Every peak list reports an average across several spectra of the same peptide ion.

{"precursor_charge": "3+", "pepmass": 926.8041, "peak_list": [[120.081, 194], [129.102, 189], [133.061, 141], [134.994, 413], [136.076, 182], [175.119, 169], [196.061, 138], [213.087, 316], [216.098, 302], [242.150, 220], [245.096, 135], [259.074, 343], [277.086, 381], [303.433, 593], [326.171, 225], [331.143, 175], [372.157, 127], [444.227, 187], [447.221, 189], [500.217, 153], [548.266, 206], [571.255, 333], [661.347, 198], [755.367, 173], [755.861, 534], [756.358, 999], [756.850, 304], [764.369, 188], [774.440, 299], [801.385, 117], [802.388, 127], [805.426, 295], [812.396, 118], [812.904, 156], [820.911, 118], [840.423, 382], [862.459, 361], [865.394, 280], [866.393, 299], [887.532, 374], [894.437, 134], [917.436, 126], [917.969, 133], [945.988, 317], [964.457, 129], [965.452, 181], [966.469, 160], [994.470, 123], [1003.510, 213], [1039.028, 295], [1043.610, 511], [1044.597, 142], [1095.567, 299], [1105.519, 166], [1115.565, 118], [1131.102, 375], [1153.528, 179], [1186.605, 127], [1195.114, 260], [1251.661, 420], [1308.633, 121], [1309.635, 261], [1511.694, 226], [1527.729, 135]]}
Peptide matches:
1. EM[+15.9949]IQALADARYDDNIGVIILTGAGDK (very strong, 99%)
Modified residues: oxidation on M2
Chemical formula: C119H196N32O42S
Intensity explained: 51%
Bonds covered: 14 of 25
Source protein: 1,4-dihydroxy-2-naphthoyl-CoA synthase (menB, P0ABU0)
Location: 55-80
Species: Escherichia coli
Order taken from the database: E1-M2, I3-Q4, A9-R10, Y11-I15, G16-V17, A23-K26
Identified fragments:
756.358 b7-NH3+
1043.610 y11+
1251.661 y24++
277.086 b2+
1131.102 y22++
887.532 y9+
259.074 b2-H2O+
571.255 b5-H2O+
945.988 y18++
213.087 b2-CH4SO+
774.440 y8+
1095.567 y21++
1039.028 y20++
1195.114 b22++
326.171 b3-CH4SO+
242.150 internal IQ
1003.510 y19++
548.266 y6+
661.347 y7+
129.102 y1-H2O+
447.221 y5+
136.076 immonium Y
755.367 b7-H2O+
500.217 b4-H2O+
1044.597 y11+ M+1
372.157 b3-H2O+
1186.605 b22-NH3++
994.470 b18-NH3++
1115.565 b10+

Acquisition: Species of origin: Escherichia coli. Dissociation method: HCD.